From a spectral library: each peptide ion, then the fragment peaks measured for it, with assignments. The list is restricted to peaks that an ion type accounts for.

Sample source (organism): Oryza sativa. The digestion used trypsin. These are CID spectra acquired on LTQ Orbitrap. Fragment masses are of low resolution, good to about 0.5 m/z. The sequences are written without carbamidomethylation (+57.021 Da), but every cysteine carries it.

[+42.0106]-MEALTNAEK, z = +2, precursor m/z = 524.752
174.0 9 b1
329.1 14 y3-H2O or y6-H2O++
374.1 34 b3
461.3 23 y4
487.0 42 b4
515.7 100 prec-H2O++
562.3 77 y5
588.1 30 b5
675.4 41 y6
746.3 44 y7
773.2 17 b7
875.4 19 y8
902.2 28 b8
P(correct): 99%

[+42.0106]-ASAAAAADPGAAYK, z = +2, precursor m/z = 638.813
244.1 25 a3
310.3 27 y2
343.1 30 b4
381.2 21 y3
414.2 57 b5
606.4 100 y6
721.5 76 y7
792.5 68 y8
863.3 68 y9
967.3 21 b12
P(correct): 99%

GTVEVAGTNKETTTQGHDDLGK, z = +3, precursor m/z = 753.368
317.2 18 y3
369.1 5 b4-H2O
468.2 9 b5-H2O
486.3 6 b5
539.3 11 b6-H2O
667.9 14 y19+++
684.4 8 y6
700.9 26 y20+++
741.3 52 y7
822.8 7 y15++
851.3 55 y16++
869.5 12 y8
878.1 22 y17-H2O++
886.9 80 y17++
914.2 8 b18++
927.5 10 y18-H2O++
936.7 64 y18++
970.4 14 y9
971.7 100 b19++
992.2 15 y19-H2O++
1001.0 22 y19++
1028.1 12 b20++
1056.6 13 b21++
P(correct): 99%

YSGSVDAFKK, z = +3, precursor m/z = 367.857
136.1 23 Imm-Y
223.2 10 a2
247.1 8 y4++
251.1 22 b2
296.3 24 b6-H2O++ or y5-NH3++
304.7 5 y5++
417.3 8 y8-H2O++
426.4 100 y8++
460.9 10 y9-H2O++
469.8 88 y9++
P(correct): 99%

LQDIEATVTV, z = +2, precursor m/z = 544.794
219.2 4 y2
318.2 9 y3
419.1 9 y4
470.0 7 b4
490.1 13 y5
535.6 100 prec-H2O++
670.4 22 b6
771.2 17 b7
870.2 71 b8
971.5 11 b9
P(correct): 99%